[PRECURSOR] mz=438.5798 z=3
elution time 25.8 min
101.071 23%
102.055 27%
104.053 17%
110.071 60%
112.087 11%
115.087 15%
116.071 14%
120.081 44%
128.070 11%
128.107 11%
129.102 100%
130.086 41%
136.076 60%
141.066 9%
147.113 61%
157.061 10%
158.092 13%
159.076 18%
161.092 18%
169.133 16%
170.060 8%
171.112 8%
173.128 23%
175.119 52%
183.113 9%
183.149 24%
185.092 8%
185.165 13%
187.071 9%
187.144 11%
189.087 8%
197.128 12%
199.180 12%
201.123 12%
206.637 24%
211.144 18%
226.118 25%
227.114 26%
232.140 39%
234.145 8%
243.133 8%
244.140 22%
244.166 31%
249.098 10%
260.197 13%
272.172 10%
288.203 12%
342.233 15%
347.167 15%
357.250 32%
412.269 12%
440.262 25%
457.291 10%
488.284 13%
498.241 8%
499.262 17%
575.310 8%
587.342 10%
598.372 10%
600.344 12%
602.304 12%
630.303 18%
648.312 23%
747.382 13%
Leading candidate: SRPVQEM[Oxidation]IPLK
Certainty: 99%
Modified residues: oxidation on M7
Elemental formula: C57H100N16O17S
Calculated monoisotopic mass: 1312.7173 Da
Share of listed intensity explained: 33%
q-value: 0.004
Source protein: General negative regulator of transcription subunit 1 (CDC39, P25655)
Position in protein: 755-765
Protein's organism: Saccharomyces cerevisiae
Peak labels:
101.071,imm. Q
102.055,imm. E
104.053,imm. M
112.087,imm. R-NH3
129.102,y1-H2O+
130.086,y1-NH3+
147.113,y1+
227.114,b2-NH3+
244.140,b2+
260.197,y2+
357.250,y3+
412.269,a4+
440.262,b4+
575.310,b10-H2O++
600.344,y5-NH3+

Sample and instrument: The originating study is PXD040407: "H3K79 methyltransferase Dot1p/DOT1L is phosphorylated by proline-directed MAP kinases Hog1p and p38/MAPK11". Source organism: Saccharomyces cerevisiae. The sample: material: purified Dot1p protein (gel band). Proteins were proteolysed with trypsin. For these measurements the instrument was Q Exactive HF.